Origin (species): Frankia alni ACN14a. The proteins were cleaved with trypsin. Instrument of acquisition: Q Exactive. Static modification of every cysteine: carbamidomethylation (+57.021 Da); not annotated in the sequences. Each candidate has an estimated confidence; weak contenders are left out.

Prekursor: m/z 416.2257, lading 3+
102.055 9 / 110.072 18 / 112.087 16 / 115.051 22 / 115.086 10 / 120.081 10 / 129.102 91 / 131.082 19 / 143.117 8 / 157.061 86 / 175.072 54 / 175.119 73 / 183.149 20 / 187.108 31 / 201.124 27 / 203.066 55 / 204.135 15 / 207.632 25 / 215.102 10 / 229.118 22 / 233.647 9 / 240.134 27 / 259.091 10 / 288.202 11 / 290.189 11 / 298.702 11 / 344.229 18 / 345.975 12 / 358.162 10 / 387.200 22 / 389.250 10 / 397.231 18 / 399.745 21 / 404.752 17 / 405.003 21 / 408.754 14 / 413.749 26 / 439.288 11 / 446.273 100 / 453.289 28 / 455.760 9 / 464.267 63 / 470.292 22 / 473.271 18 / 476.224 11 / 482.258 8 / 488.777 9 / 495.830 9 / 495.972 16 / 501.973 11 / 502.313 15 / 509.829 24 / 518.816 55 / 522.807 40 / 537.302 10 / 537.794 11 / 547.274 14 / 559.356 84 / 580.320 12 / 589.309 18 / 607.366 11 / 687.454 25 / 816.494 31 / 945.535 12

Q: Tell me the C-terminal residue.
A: Arginine, i.e. R.

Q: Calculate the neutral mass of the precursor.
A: It is 1245.655 Da, since (m/z − 1.00728) × 3 gives that value.

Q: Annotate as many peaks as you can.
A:
y4: 446.273
y5: 559.356
y1: 175.119
y8-18^2: 464.267
b2: 203.066
a2: 175.072
y9^2: 522.807
DV-28 internal: 187.108
y7: 816.494
VE-28 internal: 201.124
y6: 687.454
VE internal: 229.118
y7-18^2: 399.745
y8^2: 473.271
y6^2: 344.229
imm(R-17): 112.087
y7^2: 408.754
y10^2: 580.320
y8: 945.535
y2: 288.202
y3: 389.250
DV internal: 215.102
VEE internal: 358.162
EE internal: 259.091
imm(E): 102.055

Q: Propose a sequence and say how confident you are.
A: SDVEEKLGTLR - 99%

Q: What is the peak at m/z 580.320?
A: m/z 580.320 represents y10^2, namely the last 10 residues (DVEEKLGTLR), charge 2+.

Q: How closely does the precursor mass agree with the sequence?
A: By calculation the m/z is 416.2261, which means an error of -1.0 ppm.